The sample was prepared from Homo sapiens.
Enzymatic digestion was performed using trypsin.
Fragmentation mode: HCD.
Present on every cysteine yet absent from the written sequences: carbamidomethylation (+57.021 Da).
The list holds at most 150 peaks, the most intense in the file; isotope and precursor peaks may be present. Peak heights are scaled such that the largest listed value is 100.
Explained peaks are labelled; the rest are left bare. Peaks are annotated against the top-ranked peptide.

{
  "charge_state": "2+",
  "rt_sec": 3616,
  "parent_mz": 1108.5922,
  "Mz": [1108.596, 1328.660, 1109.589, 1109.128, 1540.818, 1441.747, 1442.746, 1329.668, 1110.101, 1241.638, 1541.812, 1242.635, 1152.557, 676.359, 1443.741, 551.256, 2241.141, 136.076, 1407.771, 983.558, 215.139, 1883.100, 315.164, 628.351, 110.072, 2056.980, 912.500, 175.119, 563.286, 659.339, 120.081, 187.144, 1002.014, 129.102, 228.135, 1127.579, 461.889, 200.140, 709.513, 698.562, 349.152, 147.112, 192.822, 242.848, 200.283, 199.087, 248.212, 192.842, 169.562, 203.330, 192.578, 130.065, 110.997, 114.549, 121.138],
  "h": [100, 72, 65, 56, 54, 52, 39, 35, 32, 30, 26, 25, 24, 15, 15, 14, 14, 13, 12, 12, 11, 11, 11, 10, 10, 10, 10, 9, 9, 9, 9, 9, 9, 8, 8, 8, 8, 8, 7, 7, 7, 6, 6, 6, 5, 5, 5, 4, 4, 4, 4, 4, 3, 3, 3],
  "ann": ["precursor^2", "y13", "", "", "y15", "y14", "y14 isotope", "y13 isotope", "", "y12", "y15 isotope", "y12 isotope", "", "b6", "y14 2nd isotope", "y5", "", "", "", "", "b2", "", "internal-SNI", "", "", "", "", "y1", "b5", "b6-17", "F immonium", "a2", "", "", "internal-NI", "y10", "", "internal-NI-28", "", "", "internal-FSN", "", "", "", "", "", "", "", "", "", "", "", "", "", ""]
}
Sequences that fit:
1) TLFSNIVLSGGSTLFKGFGDR, probability 90%
Precursor error: +2.8 ppm; Matched intensity: 60%; Backbone bonds with an ion: 9 of 20; Protein's organism: Homo sapiens; Neutral mass: 2215.170 Da; Residues whose order the peaks leave open: T1-L2, F3-N5, S12-K16, G17-D20